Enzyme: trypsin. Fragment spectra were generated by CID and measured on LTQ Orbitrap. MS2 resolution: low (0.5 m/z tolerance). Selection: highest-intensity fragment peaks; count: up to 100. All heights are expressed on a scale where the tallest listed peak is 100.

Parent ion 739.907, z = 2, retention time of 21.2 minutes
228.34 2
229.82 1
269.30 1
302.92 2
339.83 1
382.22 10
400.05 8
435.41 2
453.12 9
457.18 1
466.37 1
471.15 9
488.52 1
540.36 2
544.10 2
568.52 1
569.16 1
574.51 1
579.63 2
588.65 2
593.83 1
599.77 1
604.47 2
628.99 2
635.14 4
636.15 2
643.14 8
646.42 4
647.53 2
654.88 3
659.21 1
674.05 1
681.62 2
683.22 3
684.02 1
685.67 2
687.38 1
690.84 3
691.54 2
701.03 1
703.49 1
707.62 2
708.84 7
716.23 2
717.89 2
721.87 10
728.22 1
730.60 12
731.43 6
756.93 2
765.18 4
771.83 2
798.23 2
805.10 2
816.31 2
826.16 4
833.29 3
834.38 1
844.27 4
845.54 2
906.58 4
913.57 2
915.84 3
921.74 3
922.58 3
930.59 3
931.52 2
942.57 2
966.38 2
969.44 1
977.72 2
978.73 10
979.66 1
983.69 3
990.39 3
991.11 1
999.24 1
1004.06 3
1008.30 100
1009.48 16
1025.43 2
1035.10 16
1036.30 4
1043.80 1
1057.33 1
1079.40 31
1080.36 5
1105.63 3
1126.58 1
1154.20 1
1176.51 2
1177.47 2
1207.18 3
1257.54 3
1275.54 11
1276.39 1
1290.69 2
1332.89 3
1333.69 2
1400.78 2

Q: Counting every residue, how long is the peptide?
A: Its length is 14 residues.

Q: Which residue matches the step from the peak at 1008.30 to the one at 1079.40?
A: The two peaks differ by 71.10; this matches alanine (A), residue mass 71.04.

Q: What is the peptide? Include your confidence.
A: IGTKAPLYC[Carbamidomethyl]TAVGK
Match probability: 99%

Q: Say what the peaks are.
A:
382.22: b4-H2O
400.05: b4
453.12: b5-H2O
471.15: b5
635.14: y6
636.15: y6 isotope
654.88: y12 2+
683.22: y13 2+
730.60: prec-H2O 2+
816.31: a8
844.27: b8
990.39: y9-H2O
1008.30: y9
1009.48: y9 isotope
1079.40: y10
1080.36: y10 isotope
1257.54: b12-H2O
1275.54: b12
1276.39: b12 isotope